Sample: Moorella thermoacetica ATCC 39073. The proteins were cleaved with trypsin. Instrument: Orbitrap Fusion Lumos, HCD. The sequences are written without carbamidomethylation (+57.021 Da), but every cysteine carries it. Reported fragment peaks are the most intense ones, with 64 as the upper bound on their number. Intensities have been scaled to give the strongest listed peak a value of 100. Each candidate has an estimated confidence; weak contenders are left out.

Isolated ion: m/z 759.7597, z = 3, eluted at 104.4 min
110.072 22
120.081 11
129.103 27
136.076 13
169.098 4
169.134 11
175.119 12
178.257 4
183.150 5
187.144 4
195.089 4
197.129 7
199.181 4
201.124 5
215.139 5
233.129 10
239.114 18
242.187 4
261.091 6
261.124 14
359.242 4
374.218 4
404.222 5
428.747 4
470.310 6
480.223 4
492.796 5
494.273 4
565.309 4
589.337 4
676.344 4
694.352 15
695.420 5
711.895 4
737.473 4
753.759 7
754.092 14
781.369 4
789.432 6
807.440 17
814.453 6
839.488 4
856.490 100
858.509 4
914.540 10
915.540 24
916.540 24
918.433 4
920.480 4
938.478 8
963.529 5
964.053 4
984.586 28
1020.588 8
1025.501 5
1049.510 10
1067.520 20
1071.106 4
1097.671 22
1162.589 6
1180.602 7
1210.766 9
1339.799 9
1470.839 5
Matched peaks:
ion	m/z
y1	175.119
y3	359.242
y5	589.337
y8	856.490
y8(2+)	428.747
y9	984.586
y9(2+)	492.796
y10	1097.671
y12	1339.799
y13	1470.839
b2	239.114
b5	494.273
b6	565.309
b7	694.352
b8	807.440
b8(2+)	404.222
b9	938.478
b10	1067.520
b11	1180.602
b7-H2O	676.344
b8-H2O	789.432
b10-H2O	1049.510
b11-H2O	1162.589
p-H2O(3+)	753.759
p-NH3(3+)	754.092
int. PA	169.098
int. TL-CO	187.144
int. TL-H2O	197.129
int. VT	201.124
int. TL	215.139
int. IK	242.187
int. ME	261.091
Imm-H	110.072
Proposed peptides:
#1 HTLAAAELMEIIKPAVTELAR, probability 0.99
Precursor error: +0.5 ppm | Backbone bonds with an ion: 13 of 20 | Precursor neutral mass: 2276.257 Da